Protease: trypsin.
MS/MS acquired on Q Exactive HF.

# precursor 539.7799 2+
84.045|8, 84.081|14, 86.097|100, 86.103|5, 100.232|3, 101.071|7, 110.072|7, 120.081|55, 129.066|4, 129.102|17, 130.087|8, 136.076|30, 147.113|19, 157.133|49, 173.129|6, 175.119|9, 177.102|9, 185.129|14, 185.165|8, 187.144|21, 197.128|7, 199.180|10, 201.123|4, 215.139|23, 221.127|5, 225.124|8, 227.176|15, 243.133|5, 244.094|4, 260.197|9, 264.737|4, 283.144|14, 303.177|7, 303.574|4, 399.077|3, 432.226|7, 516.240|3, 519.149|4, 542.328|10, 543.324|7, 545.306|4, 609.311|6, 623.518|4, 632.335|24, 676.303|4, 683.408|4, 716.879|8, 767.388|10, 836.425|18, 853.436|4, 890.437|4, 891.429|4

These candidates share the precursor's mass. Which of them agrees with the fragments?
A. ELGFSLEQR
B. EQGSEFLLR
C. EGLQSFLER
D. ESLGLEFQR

Option A.

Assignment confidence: 0.99
Matched peaks: y1 175.119 | y2 303.177 | y3 432.226 | y4 545.306 | y5 632.335 | y7 836.425 | b2 243.133 | b2-H2O 225.124 | b5-H2O 516.240 | a2 215.139 | int(SL-CO) 173.129 | int(SL) 201.123 | immonium E-H2O 84.045 | immonium L/I 86.097 | immonium Q 101.071 | immonium F 120.081